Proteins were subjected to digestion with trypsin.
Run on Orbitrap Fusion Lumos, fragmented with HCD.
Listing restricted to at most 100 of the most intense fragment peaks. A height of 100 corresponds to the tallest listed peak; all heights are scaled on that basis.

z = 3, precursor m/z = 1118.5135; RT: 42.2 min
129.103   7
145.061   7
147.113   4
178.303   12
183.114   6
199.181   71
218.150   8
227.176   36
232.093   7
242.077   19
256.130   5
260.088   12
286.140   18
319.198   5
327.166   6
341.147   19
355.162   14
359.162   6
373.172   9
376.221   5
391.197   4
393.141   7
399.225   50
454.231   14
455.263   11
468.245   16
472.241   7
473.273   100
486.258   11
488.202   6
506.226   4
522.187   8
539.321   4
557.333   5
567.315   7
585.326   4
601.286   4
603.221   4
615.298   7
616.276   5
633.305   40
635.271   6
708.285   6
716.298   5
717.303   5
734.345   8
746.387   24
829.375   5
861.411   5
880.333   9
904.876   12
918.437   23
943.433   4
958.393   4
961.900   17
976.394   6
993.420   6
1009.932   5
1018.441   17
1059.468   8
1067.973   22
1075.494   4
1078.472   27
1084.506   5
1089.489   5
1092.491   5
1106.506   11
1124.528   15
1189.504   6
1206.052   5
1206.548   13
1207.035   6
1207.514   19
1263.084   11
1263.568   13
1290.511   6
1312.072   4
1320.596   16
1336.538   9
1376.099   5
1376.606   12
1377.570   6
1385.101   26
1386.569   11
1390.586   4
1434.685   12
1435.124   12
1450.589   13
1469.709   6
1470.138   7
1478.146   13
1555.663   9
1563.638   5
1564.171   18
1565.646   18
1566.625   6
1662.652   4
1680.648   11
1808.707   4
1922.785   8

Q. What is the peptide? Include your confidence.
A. ILD[Carbamidomethyl]SVEDNYIVLNKDDNEEC[Carbamidomethyl]GDIC[Carbamidomethyl]PGTAK
Certainty: 0.90

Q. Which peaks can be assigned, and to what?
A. y1 147.113, y2 218.150, y3 319.198, y4 376.221, y5 473.273, y6 633.305, y7 746.387, y8 861.411, y9 918.437, y10 1078.472, y11 1207.514, y12 1336.538, y13 1450.589, y14 1565.646, y15 1680.648, y16^2 904.876, y17 1922.785, y17^2 961.900, y18^2 1018.441, y19^2 1067.973, y20^2 1124.528, y21^2 1206.052, y22^2 1263.084, y23^2 1320.596, y24^2 1385.101, y26^2 1478.146, y27^2 1564.171, b2 227.176, b3 399.225, b4 486.258, b5 585.326, b8 943.433, b9 1106.506, y1-H2O 129.103, y5-H2O 455.263, y6-H2O 615.298, y6-NH3 616.276, y11-H2O 1189.504, y15-H2O 1662.652, y18-NH3^2 1009.932, y19-NH3^2 1059.468, y23-NH3^2 1312.072, y24-H2O^2 1376.099, y24-NH3^2 1376.606, y27-NH3^2 1555.663, b4-H2O 468.245, b5-H2O 567.315, b9-NH3 1089.489, a2 199.181, a5 557.333, internal-D[Carbamidomethyl]S-CO 232.093, internal-D[Carbamidomethyl]S-H2O 242.077, internal-PGT 256.130, internal-D[Carbamidomethyl]S 260.088, internal-LD[Carbamidomethyl] 286.140, internal-PGTA 327.166, internal-LD[Carbamidomethyl]S-H2O 355.162, internal-LD[Carbamidomethyl]S 373.172, internal-NYI 391.197, internal-DNY 393.141, internal-LD[Carbamidomethyl]SV 472.241, internal-D[Carbamidomethyl]SVE 488.202, internal-DNYI 506.226, internal-EDNY 522.187, y21^2 isotope 1206.548

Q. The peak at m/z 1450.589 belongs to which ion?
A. The ion y13 gives the peak at m/z 1450.589; it corresponds to the last 13 residues (NEECGDICPGTAK), charge 1+.